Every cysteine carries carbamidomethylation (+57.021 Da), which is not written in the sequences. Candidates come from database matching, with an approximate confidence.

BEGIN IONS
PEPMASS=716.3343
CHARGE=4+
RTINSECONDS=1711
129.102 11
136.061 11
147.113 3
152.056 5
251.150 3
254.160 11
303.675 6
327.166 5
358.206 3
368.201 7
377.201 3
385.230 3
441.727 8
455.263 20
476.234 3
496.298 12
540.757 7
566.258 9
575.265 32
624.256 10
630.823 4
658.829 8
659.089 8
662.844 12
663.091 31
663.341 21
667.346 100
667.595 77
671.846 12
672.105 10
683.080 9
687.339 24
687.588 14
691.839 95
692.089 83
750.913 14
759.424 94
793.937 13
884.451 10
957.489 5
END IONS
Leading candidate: RPNKQEES(+79.97)ES(+79.97)PVERPLKENPPNK
How sure: 0.99
Could also be: none
PTMs: phosphorylation on S8 and phosphorylation on S10
Theoretical neutral mass: 2861.3110 Da
Error: -1.0 ppm
Explained intensity: 49%
Backbone bonds with an ion: 9 of 22
Organism: Homo sapiens
Neutral mass: 2861.308 Da
Order not fixed by the main ion series: R1-P2, Q5-E6, S8-S10, P11-N19, P21-N22
Interpreted peaks: 129.102 -> y1-H2O | 147.113 -> y1 | 254.160 -> b2 | 303.675 -> b5-H2O 2+ | 358.206 -> y3 | 368.201 -> b3 | 377.201 -> b6 2+ | 441.727 -> b7 2+ | 455.263 -> y4 | 476.234 -> b8-H3PO4 2+ | 496.298 -> b4 | 540.757 -> b9-H3PO4 2+ | 624.256 -> b10-H3PO4 2+ | 691.839 -> precursor-H3PO4 4+ | 692.089 -> precursor-H3PO4 4+ iso1 | 750.913 -> y13-NH3 2+ | 759.424 -> y13 2+ | 793.937 -> y14-H3PO4 2+

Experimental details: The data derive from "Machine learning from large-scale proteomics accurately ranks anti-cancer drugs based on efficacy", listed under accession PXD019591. Sample: Homo sapiens. Sample conditions: material: cancer cell line. Enzymatic digestion was performed using trypsin. MS/MS acquired on Q Exactive Plus.